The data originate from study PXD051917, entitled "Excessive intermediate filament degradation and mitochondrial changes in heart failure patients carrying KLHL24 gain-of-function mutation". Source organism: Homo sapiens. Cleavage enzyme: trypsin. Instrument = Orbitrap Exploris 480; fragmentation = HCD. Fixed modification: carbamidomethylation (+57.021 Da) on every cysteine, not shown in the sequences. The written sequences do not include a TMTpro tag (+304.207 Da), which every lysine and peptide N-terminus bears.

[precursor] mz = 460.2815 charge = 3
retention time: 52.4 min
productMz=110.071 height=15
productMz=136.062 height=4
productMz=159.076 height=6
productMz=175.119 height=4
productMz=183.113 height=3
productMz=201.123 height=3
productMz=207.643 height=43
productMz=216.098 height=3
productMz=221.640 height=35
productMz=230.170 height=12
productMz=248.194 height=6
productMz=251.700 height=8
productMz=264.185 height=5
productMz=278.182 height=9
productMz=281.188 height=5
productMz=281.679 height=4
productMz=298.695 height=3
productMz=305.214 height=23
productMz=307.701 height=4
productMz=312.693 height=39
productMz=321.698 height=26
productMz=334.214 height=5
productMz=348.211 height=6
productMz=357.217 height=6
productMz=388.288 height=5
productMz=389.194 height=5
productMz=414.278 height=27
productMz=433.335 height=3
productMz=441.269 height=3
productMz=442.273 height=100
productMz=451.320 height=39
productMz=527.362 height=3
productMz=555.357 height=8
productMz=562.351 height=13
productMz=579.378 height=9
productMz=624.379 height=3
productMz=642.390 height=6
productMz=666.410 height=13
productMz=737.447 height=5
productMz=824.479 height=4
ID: HLSASQK
Match confidence: 99%
Mods: only the fixed ones
Chemical formula: C48[13C]14H105N13[15N]4O17
Precursor error: +0.1 ppm
Share of listed intensity explained: 78%
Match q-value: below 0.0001
Protein match: Cytochrome c oxidase subunit 4 isoform 1, mitochondrial (COX4I1, P13073)
Residues: 54-60
Order taken from the database: none
Matched peaks: 110.071 (Imm-H), 159.076 (internal SA), 183.113 (internal LS-H2O), 201.123 (internal LS), 216.098 (internal SQ), 221.640 (b1++), 278.182 (b2++), 281.679 (y2-NH3++), 305.214 (intact tag), 312.693 (b3-H2O++), 321.698 (b3++), 348.211 (b4-H2O++), 357.217 (b4++), 414.278 (a1), 442.273 (b1), 451.320 (y1), 527.362 (a2), 555.357 (b2), 562.351 (y2-NH3), 579.378 (y2), 624.379 (b3-H2O), 642.390 (b3), 666.410 (y3), 737.447 (y4), 824.479 (y5)